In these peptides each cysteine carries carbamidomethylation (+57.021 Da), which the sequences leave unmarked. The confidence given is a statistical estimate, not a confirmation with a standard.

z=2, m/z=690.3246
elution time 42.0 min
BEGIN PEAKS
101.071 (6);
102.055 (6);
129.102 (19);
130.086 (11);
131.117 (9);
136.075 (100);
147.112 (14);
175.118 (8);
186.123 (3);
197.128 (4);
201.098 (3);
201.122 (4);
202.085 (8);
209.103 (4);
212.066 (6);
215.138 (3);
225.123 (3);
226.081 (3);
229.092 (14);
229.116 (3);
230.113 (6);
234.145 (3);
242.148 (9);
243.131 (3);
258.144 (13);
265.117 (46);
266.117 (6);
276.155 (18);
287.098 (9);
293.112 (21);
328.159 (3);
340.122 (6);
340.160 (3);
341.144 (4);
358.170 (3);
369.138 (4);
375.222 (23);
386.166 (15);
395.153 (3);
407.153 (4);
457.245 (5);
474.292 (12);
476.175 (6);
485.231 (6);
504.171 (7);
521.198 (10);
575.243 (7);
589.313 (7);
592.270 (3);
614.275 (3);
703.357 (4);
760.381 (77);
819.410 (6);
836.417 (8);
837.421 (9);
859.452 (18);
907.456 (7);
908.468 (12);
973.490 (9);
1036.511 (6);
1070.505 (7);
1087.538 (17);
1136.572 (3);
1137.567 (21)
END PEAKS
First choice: YENNVGNDVVEK
Probability correct: 99%
Alternatives: nothing close
Chemical formula: C58H90N16O23
Calculated monoisotopic mass: 1378.6365 Da
Precursor mass error: -1.3 ppm
Share of listed intensity explained: 70%
Bond coverage: 10 of 11
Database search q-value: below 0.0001
Order not fixed by the main ion series: Y1-E2
Fragment matches: {"y1": 147.112, "y2": 276.155, "y3": 375.222, "y4": 474.292, "y5": 589.313, "y6": 703.357, "y7": 760.381, "y8": 859.452, "y9": 973.490, "y10": 1087.538, "b2": 293.112, "b3": 407.153, "b4": 521.198, "y1-H2O": 129.102, "y1-NH3": 130.086, "y2-H2O": 258.144, "y10-NH3": 1070.505, "b4-NH3": 504.171, "a2": 265.117, "internal-NN-CO": 201.098, "internal-VE-CO": 201.122, "internal-NN": 229.092, "internal-VE": 229.116, "internal-GND": 287.098, "internal-NNV": 328.159, "internal-VGND": 386.166, "Imm-E": 102.055, "Imm-Y": 136.075}

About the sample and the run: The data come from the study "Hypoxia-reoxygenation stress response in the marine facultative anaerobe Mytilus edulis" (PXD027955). The sample comes from Mytilus edulis. Sample conditions: material: digestive gland mitochondria; extract: phosphoprotein enrichment; treatment: normoxic control. Digestion of the proteins employed trypsin. For these measurements the instrument was Q Exactive.